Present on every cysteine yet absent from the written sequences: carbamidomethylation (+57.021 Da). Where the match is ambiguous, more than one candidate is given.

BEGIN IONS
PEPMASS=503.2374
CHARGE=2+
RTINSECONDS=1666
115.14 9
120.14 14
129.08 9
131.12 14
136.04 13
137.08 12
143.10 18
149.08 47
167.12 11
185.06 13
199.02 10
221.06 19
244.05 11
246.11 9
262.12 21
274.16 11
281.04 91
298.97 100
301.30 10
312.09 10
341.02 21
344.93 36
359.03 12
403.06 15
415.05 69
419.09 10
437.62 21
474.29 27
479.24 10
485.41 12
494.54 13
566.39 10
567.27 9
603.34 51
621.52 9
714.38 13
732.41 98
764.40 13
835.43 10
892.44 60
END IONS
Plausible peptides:
  ICEEAFAR[Label:13C(6)15N(4)] (very strong)
Calculated mass: 1004.4625 Da
Share of listed intensity explained: 34%
Bonds covered: 5 of 7
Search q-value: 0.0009
From protein: 2-oxoglutarate dehydrogenase complex component E1 (OGDH, Q02218)
Order not fixed by the main ion series: A5-A7
Fragment assignments: 732.41: y6; 892.44: y7; 603.34: y5; 474.29: y4; 403.06: b3 or y3; 120.14: imm(F); 714.38: y6-H2O; 185.06: y1; 494.54: precursor-H2O(2+); 274.16: b2; 167.12: y1-H2O; 246.11: a2

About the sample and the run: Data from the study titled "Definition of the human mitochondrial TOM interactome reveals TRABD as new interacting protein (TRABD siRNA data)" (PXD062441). The sample comes from Homo sapiens. SILAC-labelled HEK293 Flp-In T-REx cells, siRNA knockdown for 72 h, equal lysate amounts mixed, urea lysis, reduction/alkylation, tryptic in-solution digestion; Vanquish Neo UHPLC coupled to Orbitrap Ascend Tribrid. Digestion enzyme: trypsin. The spectra come from Orbitrap Ascend, and fragmentation was by HCD. Low-resolution MS/MS; allow 0.5 m/z on fragment masses.